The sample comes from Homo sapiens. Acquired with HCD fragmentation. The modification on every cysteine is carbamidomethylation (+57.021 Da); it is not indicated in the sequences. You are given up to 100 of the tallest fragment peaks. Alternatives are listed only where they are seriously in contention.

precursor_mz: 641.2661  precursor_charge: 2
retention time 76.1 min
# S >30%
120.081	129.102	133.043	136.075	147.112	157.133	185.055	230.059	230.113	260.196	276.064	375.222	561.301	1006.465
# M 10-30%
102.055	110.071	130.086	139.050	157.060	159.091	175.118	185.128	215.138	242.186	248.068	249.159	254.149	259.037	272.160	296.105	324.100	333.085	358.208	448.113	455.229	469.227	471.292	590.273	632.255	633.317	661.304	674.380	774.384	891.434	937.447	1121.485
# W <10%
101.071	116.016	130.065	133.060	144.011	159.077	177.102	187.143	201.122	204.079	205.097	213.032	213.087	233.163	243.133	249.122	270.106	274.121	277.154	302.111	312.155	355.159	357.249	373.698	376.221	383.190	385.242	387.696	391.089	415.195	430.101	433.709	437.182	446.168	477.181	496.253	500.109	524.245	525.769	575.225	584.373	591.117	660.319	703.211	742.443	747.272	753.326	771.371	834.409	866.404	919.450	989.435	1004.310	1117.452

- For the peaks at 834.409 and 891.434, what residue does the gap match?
  The peaks are 57.025 apart, matching glycine (G) with residue mass 57.021.

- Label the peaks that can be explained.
  147.112 is y1 +K, 260.196 is y2 +L, 375.222 is y3 +D, 561.301 is y4 +W, 674.380 is y5 +I, 834.409 is y6 +C, 891.434 is y7 +G, 1006.465 is y8 +N(deam), 1121.485 is y9 +D, 276.064 is b2 +CD, 391.089 is b3 +N(deam), 448.113 is b4 +G, 129.102 is y1-H2O, 130.086 is y1-NH3, 242.186 is y2-H2O, 989.435 is y8-NH3, 430.101 is b4-H2O, 591.117 is b5-NH3, 703.211 is b6-H2O, 1004.310 is b8-H2O, 133.043 is a1, 248.068 is a2, 632.255 is prec-H2O^2, 333.085 is int. N(deam)GC, 415.195 is int. IWD, 446.168 is int. N(deam)GCI, 575.225 is int. CIWD, 159.091 is Imm-W

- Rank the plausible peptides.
  CDN(deam)GCIWDLK
Conf.: 99%
Competing matches: n/a

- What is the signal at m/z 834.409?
  m/z 834.409 represents y6, namely the last 6 residues (CIWDLK), charge 1+.

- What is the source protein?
  General transcription factor 3C polypeptide 2 (GTF3C2, Q8WUA4), residues 465 to 474.